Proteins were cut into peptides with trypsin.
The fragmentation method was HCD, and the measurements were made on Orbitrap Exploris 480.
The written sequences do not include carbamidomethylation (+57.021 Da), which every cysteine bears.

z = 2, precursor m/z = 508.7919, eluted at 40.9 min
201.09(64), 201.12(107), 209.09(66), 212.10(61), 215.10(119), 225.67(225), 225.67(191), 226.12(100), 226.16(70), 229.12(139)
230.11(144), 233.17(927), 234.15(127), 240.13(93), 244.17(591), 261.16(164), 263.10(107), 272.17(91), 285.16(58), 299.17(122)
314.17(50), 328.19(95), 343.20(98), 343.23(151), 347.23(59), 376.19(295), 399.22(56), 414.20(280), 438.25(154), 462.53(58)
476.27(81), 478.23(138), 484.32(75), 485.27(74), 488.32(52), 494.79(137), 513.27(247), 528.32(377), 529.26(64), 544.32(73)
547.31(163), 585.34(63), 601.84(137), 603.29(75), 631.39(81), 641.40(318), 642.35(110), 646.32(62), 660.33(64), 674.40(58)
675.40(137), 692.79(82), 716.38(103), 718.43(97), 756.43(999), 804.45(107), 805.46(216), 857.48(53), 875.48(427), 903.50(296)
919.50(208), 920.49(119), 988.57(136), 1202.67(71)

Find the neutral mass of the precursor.
Subtract 1.00728 from the m/z and multiply the result by 2: 1015.569 Da.

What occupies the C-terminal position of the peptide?
Lysine, symbol K.

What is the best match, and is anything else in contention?
LFDLGQVPK
Chance of being right: 0.99

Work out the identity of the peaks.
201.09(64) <?>, 201.12(107) <?>, 209.09(66) <?>, 212.10(61) <?>, 215.10(119) <?>, 225.67(225) <?>, 225.67(191) <?>, 226.12(100) <?>, 226.16(70) <y2-H2O>, 229.12(139) <?>
230.11(144) <?>, 233.17(927) <a2>, 234.15(127) <?>, 240.13(93) <?>, 244.17(591) <y2>, 261.16(164) <b2>, 263.10(107) <?>, 272.17(91) <?>, 285.16(58) <GQV internal>, 299.17(122) <LGQ internal>
314.17(50) <?>, 328.19(95) <?>, 343.20(98) <?>, 343.23(151) <y3>, 347.23(59) <?>, 376.19(295) <b3>, 399.22(56) <?>, 414.20(280) <DLGQ internal>, 438.25(154) <?>, 462.53(58) <?>
476.27(81) <?>, 478.23(138) <?>, 484.32(75) <?>, 485.27(74) <?>, 488.32(52) <?>, 494.79(137) <?>, 513.27(247) <?>, 528.32(377) <y5>, 529.26(64) <?>, 544.32(73) <?>
547.31(163) <?>, 585.34(63) <?>, 601.84(137) <?>, 603.29(75) <?>, 631.39(81) <?>, 641.40(318) <y6>, 642.35(110) <?>, 646.32(62) <?>, 660.33(64) <?>, 674.40(58) <?>
675.40(137) <?>, 692.79(82) <?>, 716.38(103) <?>, 718.43(97) <?>, 756.43(999) <y7>, 804.45(107) <?>, 805.46(216) <?>, 857.48(53) <?>, 875.48(427) <?>, 903.50(296) <y8>
919.50(208) <?>, 920.49(119) <?>, 988.57(136) <?>, 1202.67(71) <?>

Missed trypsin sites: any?
No site was missed.